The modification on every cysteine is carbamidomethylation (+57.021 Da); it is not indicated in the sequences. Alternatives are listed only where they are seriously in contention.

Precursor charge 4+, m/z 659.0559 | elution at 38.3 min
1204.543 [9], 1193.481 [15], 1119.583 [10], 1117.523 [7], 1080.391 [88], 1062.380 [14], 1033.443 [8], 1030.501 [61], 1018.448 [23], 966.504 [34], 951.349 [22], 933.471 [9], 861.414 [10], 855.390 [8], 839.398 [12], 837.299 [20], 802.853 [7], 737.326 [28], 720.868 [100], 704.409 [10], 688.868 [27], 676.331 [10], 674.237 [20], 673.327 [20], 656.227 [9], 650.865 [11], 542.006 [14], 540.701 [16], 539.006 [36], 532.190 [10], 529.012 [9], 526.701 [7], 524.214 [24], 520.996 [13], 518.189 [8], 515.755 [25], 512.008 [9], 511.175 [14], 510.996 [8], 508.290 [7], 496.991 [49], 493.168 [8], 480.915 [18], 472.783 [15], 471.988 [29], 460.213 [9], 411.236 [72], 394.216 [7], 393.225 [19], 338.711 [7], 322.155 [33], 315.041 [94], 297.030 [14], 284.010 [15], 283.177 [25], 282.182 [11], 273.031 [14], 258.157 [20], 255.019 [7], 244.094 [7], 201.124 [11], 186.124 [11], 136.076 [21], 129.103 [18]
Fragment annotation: {"322.155": "y2 +M[+15.9949]R", "524.214": "y4 +SD", "737.326": "y7 +GGV", "1030.501": "y10 +PPV", "515.755": "y10++", "720.868": "y14++", "480.915": "y14+++", "511.175": "b4", "674.237": "b5 +Y", "837.299": "b6 +Y", "951.349": "b7 +N", "1080.391": "b8 +E", "540.701": "b8++", "1193.481": "b9 +I", "258.157": "y2-CH4SO", "460.213": "y4-CH4SO", "673.327": "y7-CH4SO", "966.504": "y10-CH4SO", "688.868": "y14-CH4SO++", "1117.523": "y20-H2O++", "493.168": "b4-H2O", "656.227": "b5-H2O", "1062.380": "b8-H2O", "532.190": "b8-NH3++", "186.124": "internal GK", "244.094": "internal NE", "283.177": "internal PGK", "411.236": "internal PGKQ", "508.290": "internal PGKQP", "136.076": "immonium Y"}
Best candidate: EDHEYYNEIPGKQPPVGGVSDM[+15.9949]R - strong, 90%
Modified residues: oxidation on M22 | Monoisotopic mass: 2632.1864 Da | Error: +3.1 ppm | Share of listed intensity explained: 59% | Backbone bonds with an ion: 10 of 22 | Species: Homo sapiens | Stretches of unproven order: E1-E4, P10-Q13, P14-V16, G17-V19, S20-D21, M22-R23

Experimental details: Origin (species): Homo sapiens. Enzyme used for proteolysis: trypsin. Peptides were fragmented with HCD.